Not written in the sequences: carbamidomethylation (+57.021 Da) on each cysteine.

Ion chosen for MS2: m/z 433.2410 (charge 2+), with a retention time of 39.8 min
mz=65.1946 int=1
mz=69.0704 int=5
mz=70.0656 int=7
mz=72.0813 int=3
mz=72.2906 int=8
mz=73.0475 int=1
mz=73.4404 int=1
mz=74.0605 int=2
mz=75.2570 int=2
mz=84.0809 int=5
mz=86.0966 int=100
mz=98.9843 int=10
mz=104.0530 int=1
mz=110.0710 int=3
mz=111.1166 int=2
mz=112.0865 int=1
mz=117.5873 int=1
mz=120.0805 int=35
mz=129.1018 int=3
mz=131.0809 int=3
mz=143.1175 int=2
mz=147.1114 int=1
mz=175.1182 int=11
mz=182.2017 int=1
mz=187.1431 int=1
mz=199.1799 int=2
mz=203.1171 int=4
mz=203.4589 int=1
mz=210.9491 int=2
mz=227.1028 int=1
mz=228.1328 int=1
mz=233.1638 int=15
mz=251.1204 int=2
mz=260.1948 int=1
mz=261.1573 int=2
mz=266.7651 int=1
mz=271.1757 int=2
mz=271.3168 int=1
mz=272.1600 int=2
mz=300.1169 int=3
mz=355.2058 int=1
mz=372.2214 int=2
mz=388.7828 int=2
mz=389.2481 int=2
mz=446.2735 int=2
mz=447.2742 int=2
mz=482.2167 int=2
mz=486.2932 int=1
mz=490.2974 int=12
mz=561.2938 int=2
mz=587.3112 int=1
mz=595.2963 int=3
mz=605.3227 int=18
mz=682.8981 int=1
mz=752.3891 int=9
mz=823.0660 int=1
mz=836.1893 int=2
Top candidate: IFDTTLR
Estimated probability: 0.80
Not ruled out: LFKDTNK (0.15)
What each peak is for the first candidate:
74.0605 immonium T
86.0966 immonium L/I
112.0865 immonium R-NH3
120.0805 immonium F
175.1182 y1
233.1638 a2
261.1573 b2
271.1757 y2-NH3
372.2214 y3-NH3
389.2481 y3
490.2974 y4
587.3112 y5-H2O
605.3227 y5
752.3891 y6

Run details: Source organism: Nitrospira moscoviensis. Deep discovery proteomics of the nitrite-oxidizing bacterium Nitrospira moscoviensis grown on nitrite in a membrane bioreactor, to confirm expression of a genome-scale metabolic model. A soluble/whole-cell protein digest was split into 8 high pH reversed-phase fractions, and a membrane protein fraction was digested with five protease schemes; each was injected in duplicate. Sample conditions: run type: fraction series; strain: M-1; genome: NZ_CP011801.1; material: cells; medium: NOB mineral salts medium with nitrite; setting: membrane bioreactor, steady state; extract: soluble protein fraction, high pH reversed-phase fractionated; fraction: high pH fraction 5. Protein digestion was performed with trypsin. The instrument used was Q Exactive.